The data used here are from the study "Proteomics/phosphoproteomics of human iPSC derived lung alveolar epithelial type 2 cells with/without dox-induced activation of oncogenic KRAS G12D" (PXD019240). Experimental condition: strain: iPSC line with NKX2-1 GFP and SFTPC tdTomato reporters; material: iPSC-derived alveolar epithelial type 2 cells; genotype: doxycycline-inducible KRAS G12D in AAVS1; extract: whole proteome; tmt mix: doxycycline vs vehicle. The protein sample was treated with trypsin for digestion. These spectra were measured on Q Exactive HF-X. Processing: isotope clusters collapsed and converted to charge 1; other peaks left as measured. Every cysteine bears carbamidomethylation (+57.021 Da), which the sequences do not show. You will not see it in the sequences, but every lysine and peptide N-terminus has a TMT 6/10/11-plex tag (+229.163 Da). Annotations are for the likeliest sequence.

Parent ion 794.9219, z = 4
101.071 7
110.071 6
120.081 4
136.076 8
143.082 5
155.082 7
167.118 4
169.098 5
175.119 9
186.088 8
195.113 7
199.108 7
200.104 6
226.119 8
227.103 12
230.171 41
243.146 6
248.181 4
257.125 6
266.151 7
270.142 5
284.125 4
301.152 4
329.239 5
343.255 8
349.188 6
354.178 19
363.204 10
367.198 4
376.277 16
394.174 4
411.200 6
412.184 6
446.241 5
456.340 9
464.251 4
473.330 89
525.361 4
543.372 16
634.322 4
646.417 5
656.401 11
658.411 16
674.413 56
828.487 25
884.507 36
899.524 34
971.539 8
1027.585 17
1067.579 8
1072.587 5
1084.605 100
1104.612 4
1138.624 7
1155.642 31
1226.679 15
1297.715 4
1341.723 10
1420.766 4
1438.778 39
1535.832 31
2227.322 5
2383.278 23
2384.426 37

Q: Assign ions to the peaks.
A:
101.071 → Imm-Q
143.082 → internal AA
155.082 → internal PG
167.118 → internal PP-CO
169.098 → internal PA
186.088 → internal QG
195.113 → internal PP
199.108 → internal EP-CO
200.104 → internal AQ
226.119 → internal QP
227.103 → internal EP
230.171 → tag ion
257.125 → internal GAQ
266.151 → internal PPA
284.125 → internal PEG
343.255 → b1
354.178 → internal PGAQ
363.204 → internal PPPA
367.198 → internal PPAT
376.277 → y1
411.200 → internal PGAQG
412.184 → internal PEGQ
456.340 → b2
464.251 → internal PPPAT
473.330 → y2
525.361 → b3-H2O
543.372 → b3
646.417 → a4
656.401 → b4-H2O
658.411 → y4
674.413 → b4
828.487 → b6
884.507 → y6
899.524 → b7
971.539 → y7
1027.585 → b8
1067.579 → b9-NH3
1072.587 → y8
1084.605 → b9
1138.624 → b10-NH3
1155.642 → b10
1226.679 → b11
1297.715 → b12
1341.723 → y11
1420.766 → y12-H2O
1438.778 → y12
1535.832 → y13

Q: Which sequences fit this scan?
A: LLSMPGAQGAAAAGSEPPPATTSPEGQPK
Confidence: 0.99